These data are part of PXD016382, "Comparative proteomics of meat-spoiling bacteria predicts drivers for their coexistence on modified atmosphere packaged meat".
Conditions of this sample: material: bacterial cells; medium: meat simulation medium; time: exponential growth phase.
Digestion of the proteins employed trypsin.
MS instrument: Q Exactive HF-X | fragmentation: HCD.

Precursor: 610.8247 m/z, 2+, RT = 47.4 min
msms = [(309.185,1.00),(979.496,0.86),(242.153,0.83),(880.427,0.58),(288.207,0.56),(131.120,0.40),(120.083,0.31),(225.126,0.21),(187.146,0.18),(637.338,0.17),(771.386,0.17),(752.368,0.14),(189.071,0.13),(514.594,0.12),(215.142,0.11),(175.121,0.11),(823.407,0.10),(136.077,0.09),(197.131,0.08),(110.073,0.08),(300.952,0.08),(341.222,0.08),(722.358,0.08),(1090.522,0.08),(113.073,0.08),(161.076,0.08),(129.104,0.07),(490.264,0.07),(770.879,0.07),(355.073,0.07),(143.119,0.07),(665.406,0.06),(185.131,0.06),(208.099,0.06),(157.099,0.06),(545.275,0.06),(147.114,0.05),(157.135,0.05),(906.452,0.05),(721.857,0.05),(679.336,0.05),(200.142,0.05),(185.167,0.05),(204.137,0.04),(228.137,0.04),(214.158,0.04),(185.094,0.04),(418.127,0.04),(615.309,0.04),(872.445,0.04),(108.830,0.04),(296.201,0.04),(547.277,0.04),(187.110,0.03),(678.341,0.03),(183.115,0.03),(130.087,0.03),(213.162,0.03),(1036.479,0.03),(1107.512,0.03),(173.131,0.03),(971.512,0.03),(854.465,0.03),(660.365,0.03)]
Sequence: LQVGADFSDIR (99%)
PTMs: none
Explained intensity: 52%
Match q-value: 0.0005
Organism: Leuconostoc gasicomitatum
Precursor neutral mass: 1219.635 Da
Residues whose order the peaks leave open: L1-Q2, S8-D9
Labelled peaks:
| m/z | ion |
|---|---|
| 175.121 | y1 |
| 288.207 | y2 |
| 490.264 | y4 |
| 637.338 | y5 |
| 752.368 | y6 |
| 823.407 | y7 |
| 880.427 | y8 |
| 979.496 | y9 |
| 242.153 | b2 |
| 341.222 | b3 |
| 1090.522 | y10-17 |
| 545.275 | y10-18^2+ |
| 225.126 | b2-17 |
| 214.158 | a2 |
| 129.104 | int. VG-28 |
| 157.099 | int. VG |
| 200.142 | int. QV-28 |
| 228.137 | int. QV |
| 120.083 | imm F |